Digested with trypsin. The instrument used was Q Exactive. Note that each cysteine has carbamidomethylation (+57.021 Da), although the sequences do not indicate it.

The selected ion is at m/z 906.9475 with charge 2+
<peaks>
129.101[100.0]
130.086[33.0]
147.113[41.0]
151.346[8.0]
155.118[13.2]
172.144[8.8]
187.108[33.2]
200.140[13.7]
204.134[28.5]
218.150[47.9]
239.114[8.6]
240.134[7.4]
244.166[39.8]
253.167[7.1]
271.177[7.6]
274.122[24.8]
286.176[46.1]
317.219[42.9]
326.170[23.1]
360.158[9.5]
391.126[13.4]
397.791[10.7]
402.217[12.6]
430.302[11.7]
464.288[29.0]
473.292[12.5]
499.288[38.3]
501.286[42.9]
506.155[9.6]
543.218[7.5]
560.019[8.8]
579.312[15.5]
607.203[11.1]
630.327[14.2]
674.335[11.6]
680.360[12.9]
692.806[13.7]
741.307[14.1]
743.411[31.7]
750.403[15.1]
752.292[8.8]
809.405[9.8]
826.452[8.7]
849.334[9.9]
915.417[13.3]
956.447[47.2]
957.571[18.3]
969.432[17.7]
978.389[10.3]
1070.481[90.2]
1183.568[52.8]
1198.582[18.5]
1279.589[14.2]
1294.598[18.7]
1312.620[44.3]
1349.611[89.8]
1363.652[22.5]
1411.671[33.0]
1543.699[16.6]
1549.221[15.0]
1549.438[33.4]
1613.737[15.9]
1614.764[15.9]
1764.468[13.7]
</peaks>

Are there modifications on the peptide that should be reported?
No, there is none to report.

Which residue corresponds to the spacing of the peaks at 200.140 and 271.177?
Gap of 71.037 observed, consistent with residue mass 71.037 for alanine (A).

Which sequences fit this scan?
KAAMVELTCETDFVAK
How sure: 0.99

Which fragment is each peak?
m/z 130.086: y1-17
m/z 147.113: y1
m/z 172.144: a2
m/z 200.140: b2
m/z 218.150: y2
m/z 253.167: b3-18
m/z 271.177: b3
m/z 274.122: internal AAM
m/z 317.219: y3
m/z 360.158: internal MVE
m/z 391.126: internal TCE
m/z 402.217: b4
m/z 464.288: y4
m/z 473.292: a5
m/z 501.286: b5
m/z 506.155: internal CETD
m/z 579.312: y5
m/z 630.327: b6
m/z 680.360: y6
m/z 743.411: b7
m/z 809.405: y7
m/z 826.452: b8-18
m/z 969.432: y8
m/z 1070.481: y9
m/z 1183.568: y10
m/z 1294.598: y11-18
m/z 1312.620: y11
m/z 1349.611: b12
m/z 1411.671: y12

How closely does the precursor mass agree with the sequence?
Computed m/z 906.9472, giving +0.4 ppm error.

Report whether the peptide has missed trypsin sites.
It contains 1, located after K1.

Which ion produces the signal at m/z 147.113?
Ion y1 is the peak at m/z 147.113: the last residue (K), charge 1+.

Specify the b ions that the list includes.
b2, b3, b4, b5, b6, b7 and b12.